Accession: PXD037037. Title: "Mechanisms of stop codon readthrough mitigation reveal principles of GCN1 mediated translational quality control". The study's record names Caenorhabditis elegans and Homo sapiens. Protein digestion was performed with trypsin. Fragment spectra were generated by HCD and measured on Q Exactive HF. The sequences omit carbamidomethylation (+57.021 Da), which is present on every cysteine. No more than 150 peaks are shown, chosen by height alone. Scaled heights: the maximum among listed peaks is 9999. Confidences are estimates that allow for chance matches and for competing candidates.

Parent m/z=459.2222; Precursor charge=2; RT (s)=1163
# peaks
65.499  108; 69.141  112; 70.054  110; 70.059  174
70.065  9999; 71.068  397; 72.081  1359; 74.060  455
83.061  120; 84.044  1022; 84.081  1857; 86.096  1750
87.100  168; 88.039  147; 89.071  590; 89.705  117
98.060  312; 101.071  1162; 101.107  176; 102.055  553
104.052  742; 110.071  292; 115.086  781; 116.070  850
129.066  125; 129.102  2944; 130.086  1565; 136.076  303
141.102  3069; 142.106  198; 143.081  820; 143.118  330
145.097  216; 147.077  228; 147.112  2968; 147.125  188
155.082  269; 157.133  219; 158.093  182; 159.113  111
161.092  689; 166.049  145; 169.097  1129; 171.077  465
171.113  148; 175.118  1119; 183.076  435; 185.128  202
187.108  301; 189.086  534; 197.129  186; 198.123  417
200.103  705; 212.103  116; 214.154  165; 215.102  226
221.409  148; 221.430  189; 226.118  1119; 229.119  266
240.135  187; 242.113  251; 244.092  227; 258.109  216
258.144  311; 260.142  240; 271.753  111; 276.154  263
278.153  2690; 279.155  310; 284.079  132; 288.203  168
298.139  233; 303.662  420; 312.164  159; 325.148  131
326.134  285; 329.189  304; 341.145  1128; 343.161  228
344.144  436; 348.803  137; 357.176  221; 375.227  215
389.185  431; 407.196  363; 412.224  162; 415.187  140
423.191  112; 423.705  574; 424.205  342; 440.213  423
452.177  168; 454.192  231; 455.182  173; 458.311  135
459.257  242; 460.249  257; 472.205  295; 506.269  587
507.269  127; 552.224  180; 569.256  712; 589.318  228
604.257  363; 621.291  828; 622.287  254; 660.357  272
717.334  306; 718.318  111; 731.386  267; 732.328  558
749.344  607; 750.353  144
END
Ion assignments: 70.065 -> P immonium, 71.068 -> P immonium iso1, 72.081 -> V immonium, 84.044 -> E-H2O immonium, 84.081 -> K-NH3 immonium, 88.039 -> D immonium, 101.071 -> Q immonium, 101.107 -> K immonium, 102.055 -> E immonium, 104.052 -> M immonium, 129.102 -> y1-H2O, 130.086 -> y1-NH3, 141.102 -> a2, 142.106 -> a2 iso1, 147.112 -> y1, 169.097 -> b2, 187.108 -> int. DV-CO, 198.123 -> int. PQ-CO, 215.102 -> int. DV, 226.118 -> int. PQ, 229.119 -> int. VE, 244.092 -> int. QD, 260.142 -> y2-H2O, 278.153 -> y2, 279.155 -> y2 iso1, 326.134 -> int. DVE-H2O, 341.145 -> int. PQD, 343.161 -> int. QDV, 344.144 -> int. DVE, 389.185 -> y3-H2O, 407.196 -> y3, 415.187 -> y7-NH3++, 423.705 -> y7++, 424.205 -> y7++ iso1, 440.213 -> int. PQDV, 472.205 -> int. QDVE, 506.269 -> y4, 507.269 -> y4 iso1, 569.256 -> int. PQDVE, 621.291 -> y5, 732.328 -> y6-NH3, 749.344 -> y6, 750.353 -> y6 iso1
ID: APQDVEMK
Est. probability: 99%
Modified residues: none
Elemental formula: C38H64N10O14S
Precursor error: -2.8 ppm
Share of listed intensity explained: 67%
Backbone bonds with an ion: 7 of 7
Observed mass: 916.430 Da